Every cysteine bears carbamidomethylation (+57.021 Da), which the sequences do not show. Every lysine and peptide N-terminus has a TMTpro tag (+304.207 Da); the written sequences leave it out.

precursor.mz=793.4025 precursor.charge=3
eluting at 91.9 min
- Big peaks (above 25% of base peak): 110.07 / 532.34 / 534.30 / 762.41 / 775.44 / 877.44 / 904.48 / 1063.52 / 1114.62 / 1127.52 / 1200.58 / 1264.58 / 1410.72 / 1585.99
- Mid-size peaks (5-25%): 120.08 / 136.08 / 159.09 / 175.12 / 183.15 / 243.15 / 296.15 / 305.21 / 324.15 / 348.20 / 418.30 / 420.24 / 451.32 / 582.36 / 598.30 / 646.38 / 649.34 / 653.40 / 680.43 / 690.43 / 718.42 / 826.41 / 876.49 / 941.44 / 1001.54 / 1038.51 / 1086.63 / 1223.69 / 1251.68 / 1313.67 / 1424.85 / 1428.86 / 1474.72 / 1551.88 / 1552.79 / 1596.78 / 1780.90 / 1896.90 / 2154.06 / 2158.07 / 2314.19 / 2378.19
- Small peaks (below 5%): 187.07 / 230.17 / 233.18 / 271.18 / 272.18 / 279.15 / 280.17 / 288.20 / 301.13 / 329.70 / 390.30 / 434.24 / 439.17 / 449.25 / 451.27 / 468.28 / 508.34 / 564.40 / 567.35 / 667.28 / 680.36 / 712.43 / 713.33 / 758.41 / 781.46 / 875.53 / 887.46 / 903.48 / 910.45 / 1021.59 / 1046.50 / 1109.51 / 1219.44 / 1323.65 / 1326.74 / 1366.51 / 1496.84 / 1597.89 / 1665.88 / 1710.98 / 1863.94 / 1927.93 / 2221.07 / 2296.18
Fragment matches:
ion	m/z
y1+ +R	175.12
y2+ +I	288.20
y3+ +Y	451.27
y4+ +M(+15.99)	598.30
y5+ +D	713.33
y6+ +L	826.41
y7+ +D	941.44
y8+ +W	1127.52
y9+ +H	1264.58
y11+ +PI	1474.72
b1+ +L	418.30
b2+ +N	532.34
b3+ +W	718.42
b4+ +G	775.44
b5+ +E	904.48
b6+ +P	1001.54
b7+ +I	1114.62
b8+ +H	1251.68
b10+ +WD	1552.79
b11+ +L	1665.88
b12+ +D	1780.90
b13+ +M(+15.99)	1927.93
y2-NH3+	271.18
y3-NH3+	434.24
y4-CH4SO+	534.30
y5-CH4SO+	649.34
y6-CH4SO+	762.41
y7-CH4SO+	877.44
y8-CH4SO+	1063.52
y8-H2O+	1109.51
y9-CH4SO+	1200.58
y10-CH4SO+	1313.67
y11-CH4SO+	1410.72
y13-CH4SO+	1596.78
y15-CH4SO+	1896.90
b4-NH3+	758.41
b5-NH3+	887.46
b13-CH4SO+	1863.94
a1+	390.30
a3+	690.43
a5+	876.49
a7+	1086.63
a8+	1223.69
prec+	2378.19
internal GE	187.07
internal HW-CO	296.15
internal NW	301.13
internal HW	324.15
internal PIH	348.20
internal HWD	439.17
immonium H	110.07
immonium Y	136.08
immonium W	159.09
intact tag	305.21
What it could be:
1) LNWGEPIHWDLDM(+15.99)YIR 99%
Modified residues: oxidation on M13
Formula: C104[13C]7H161N25[15N]2O29S
Calculated monoisotopic mass: 2377.1850 Da
Explained intensity: 76%
Bonds covered: 15 of 15
Measured neutral mass: 2377.186 Da
Order not shown by the fragments: none
Likely also present: DPYTEQPISLFQAMK, charge 3, m/z 792.76; its peaks: y1+ 451.32, y2+ 582.36, y3+ 653.40, b3+ 680.36, y4+ 781.46, b5+ 910.45, b6+ 1038.51

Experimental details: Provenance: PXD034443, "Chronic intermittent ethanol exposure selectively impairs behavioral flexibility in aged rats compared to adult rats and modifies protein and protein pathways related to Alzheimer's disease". Source species: Rattus norvegicus. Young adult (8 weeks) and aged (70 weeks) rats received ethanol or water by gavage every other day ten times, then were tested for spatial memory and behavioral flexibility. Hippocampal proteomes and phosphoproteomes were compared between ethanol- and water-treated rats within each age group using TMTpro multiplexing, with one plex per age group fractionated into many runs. Sample details: material: hippocampus; time: aged (70 weeks old at start); tmt mix: ethanol gavage and water gavage rats; fraction: 7. Protease used: trypsin. The spectra were recorded on Q Exactive HF.